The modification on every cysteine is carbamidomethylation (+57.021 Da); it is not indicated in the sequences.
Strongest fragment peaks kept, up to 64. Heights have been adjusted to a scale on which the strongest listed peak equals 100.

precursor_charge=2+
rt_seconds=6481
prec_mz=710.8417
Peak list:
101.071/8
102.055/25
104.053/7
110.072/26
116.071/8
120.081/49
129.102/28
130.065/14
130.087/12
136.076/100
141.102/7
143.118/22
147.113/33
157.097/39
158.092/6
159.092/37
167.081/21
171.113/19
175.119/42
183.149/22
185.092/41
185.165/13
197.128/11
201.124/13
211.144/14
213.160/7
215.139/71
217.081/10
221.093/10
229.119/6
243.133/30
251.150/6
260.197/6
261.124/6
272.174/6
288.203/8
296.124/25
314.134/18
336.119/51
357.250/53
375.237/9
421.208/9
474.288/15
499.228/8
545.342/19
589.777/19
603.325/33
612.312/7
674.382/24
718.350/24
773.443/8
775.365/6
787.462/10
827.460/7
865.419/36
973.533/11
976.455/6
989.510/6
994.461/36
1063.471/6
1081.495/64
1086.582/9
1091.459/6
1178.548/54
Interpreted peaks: y1 +R (175.119); y2 +I (288.203); y4 +EW (603.325); y5 +D (718.350); y6 +F (865.419); y7 +E (994.461); y8 +S (1081.495); y9 +P (1178.548); y9++ (589.777); b2 +LE (243.133); y1-NH3 (158.092); y7-H2O (976.455); a2 (215.139); internal EPS-H2O (296.124); internal EPS (314.134); Imm-E (102.055); Imm-F (120.081); Imm-W (159.092)
Call: LEPSEFDEWIR
Reliability: 99%
Other candidates: none close
PTMs: none; Backbone bonds with an ion: 8 of 10; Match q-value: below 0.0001; Residues the ladder does not order: L1-E2, E8-W9
Likely co-fragmented peptide: VAPTYHLYTPSEVEAVISR, charge 3, m/z 711.37; its peaks: b2 (171.113); y3 (375.237); y5 (545.342); y6 (674.382); y10 (1086.582)

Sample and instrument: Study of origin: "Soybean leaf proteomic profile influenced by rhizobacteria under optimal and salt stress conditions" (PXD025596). This one is from Glycine max. Conditions of this sample: material: leaf; setting: growth chamber, vermiculite; time: 28 days after planting. Protein cleavage by trypsin. Spectra from Q Exactive HF.